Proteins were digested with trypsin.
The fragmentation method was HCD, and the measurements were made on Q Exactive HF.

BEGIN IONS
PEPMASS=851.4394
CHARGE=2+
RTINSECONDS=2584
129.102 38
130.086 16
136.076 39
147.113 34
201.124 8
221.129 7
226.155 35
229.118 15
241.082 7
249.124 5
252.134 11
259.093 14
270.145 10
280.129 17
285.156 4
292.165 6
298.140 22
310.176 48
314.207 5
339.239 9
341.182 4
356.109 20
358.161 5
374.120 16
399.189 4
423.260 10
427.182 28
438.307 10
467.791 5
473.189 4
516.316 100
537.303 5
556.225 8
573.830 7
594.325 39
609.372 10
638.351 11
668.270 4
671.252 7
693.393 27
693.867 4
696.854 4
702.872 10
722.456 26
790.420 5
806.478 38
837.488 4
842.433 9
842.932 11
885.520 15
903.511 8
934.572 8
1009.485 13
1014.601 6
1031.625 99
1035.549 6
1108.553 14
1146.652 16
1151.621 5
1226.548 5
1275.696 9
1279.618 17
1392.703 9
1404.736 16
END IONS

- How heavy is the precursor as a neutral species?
  With 1.00728 as the proton mass, (m/z − 1.00728) × 2 = 1700.864 Da.

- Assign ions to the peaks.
  y(1)-H2O at 129.102, y(1)-NH3 at 130.086, imm. Y at 136.076, y(1) at 147.113, int. VE-CO at 201.124, int. PK at 226.155, int. VE at 229.118, int. EE-H2O at 241.082, int. EE at 259.093, a(3) at 270.145, b(3)-H2O at 280.129, int. GNL at 285.156, y(2)-H2O at 292.165, b(3) at 298.140, y(2) at 310.176, int. PKL at 339.239, int. DPK at 341.182, int. EED-H2O at 356.109, int. VEE at 358.161, int. EED at 374.120, a(4) at 399.189, y(3) at 423.260, b(4) at 427.182, int. PKLV at 438.307, y(8)++ at 467.791, int. VEED at 473.189, y(9)++ at 516.316, y(4) at 537.303, b(5) at 556.225, y(10)++ at 573.830, y(5) at 594.325, int. PKLVGN at 609.372, y(11)++ at 638.351, b(6) at 671.252, y(6) at 693.393, y(12)-H2O++ at 693.867, b(13)++ at 696.854, y(12)++ at 702.872, y(7) at 806.478, precursor-H2O++ at 842.433, precursor-NH3++ at 842.932, y(8) at 934.572, b(9) at 1009.485, y(9)-NH3 at 1014.601, y(9) at 1031.625, b(10) at 1108.553, y(10) at 1146.652, y(11) at 1275.696, b(12) at 1279.618, b(13) at 1392.703, y(12) at 1404.736

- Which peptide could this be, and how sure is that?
  [-17.0265]-QSVEEDPKLVGNLYK
Confidence: firm
Close rivals: none close

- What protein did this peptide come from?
  Polyribonucleotide nucleotidyltransferase (pnp, P72659), residues 293 to 307.

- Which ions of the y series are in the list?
  y1, y2, y3, y4, y5, y6, y7, y8, y9, y10, y11 and y12.